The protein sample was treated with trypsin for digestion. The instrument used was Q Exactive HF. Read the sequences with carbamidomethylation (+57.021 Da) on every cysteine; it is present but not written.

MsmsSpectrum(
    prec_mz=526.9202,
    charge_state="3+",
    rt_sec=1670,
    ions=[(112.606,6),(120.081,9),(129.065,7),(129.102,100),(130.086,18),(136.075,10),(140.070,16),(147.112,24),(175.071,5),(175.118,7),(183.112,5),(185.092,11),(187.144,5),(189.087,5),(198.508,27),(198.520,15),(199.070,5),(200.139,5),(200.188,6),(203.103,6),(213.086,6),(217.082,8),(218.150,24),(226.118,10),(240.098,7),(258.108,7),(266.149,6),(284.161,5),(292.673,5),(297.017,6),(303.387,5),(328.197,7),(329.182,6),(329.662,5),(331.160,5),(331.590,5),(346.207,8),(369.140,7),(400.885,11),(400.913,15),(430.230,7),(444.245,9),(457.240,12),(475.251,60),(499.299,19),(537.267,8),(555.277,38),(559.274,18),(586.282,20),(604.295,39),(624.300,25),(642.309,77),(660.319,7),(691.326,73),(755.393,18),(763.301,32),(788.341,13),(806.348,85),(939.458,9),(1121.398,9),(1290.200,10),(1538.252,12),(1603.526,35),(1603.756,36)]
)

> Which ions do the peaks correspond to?
y1-18 129.102
y1-17 130.086
y1 147.112
internal-SE-28 189.087
internal-SE-18 199.070
y2-18 200.139
a2 203.103
b2-18 213.086
internal-SE 217.082
y2 218.150
internal-EQ-18 240.098
internal-EQ 258.108
y3-18 328.197
y3-17 329.182
internal-KDS 331.160
y3 346.207
internal-VKDS 430.230
internal-TVKD 444.245
y4-18 457.240
y4 475.251
b5-18 555.277
y5-18 586.282
y5 604.295
b6-18 642.309
b6 660.319
y6 691.326
b7-18 755.393
y7-18 788.341
y7 806.348

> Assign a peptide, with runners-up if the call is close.
  ETVKDSLDSEEQAK [confident, 99%]